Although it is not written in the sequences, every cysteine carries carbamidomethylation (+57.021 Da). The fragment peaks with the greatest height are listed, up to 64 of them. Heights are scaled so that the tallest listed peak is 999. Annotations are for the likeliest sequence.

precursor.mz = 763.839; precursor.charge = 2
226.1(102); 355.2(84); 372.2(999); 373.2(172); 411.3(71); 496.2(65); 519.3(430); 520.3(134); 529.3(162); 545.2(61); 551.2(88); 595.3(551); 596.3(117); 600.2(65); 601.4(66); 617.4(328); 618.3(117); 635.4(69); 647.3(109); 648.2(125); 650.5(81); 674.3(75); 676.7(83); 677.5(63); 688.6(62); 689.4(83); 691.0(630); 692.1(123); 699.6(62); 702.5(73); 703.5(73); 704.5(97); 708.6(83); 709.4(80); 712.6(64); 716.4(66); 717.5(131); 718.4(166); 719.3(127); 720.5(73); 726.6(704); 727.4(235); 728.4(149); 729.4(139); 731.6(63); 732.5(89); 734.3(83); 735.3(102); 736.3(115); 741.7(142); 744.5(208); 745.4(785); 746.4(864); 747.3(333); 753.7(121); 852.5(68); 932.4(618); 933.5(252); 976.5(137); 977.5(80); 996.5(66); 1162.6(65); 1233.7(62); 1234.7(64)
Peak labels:
| m/z | ion |
|---|---|
| 726.6 | b14++ |
| 691.0 | b13++ |
| 932.4 | y10 |
| 595.3 | b5 |
| 617.4 | b12++ |
| 933.5 | y10 13C |
| 976.5 | b9 |
| 596.3 | b5 13C |
| 551.2 | y6 |
| 650.5 | y7 |
| 977.5 | b9 13C |
| 674.3 | b6-H2O |
| 411.3 | a3 |
| 1162.6 | b11 |
| 496.2 | b4 |
| 1233.7 | b12 |
Likeliest peptide: DWHGVPGQVDAAM[+15.9949]AG
Est. probability: 99%
Elemental formula: C65H95N19O22S | Calculated mass: 1525.6620 Da | Bond coverage: 8 of 14 | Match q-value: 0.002 | Source protein: Vitronectin (VTN, P04004) | Neutral mass: 1525.663 Da | Residues the ladder does not order: D1-G4, P6-Q8, D10-A11

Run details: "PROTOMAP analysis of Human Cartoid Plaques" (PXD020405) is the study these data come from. This one is from Homo sapiens. Sample details: material: carotid atherosclerotic plaque tissue; clinical group: carotid atherosclerosis; method: SDS-PAGE in-gel tryptic digest, label-free LC-MS/MS; fraction: gel band 13. Proteolytic enzyme: trypsin. Fragmented by CID. The fragment scans are low resolution (about ±0.5 m/z).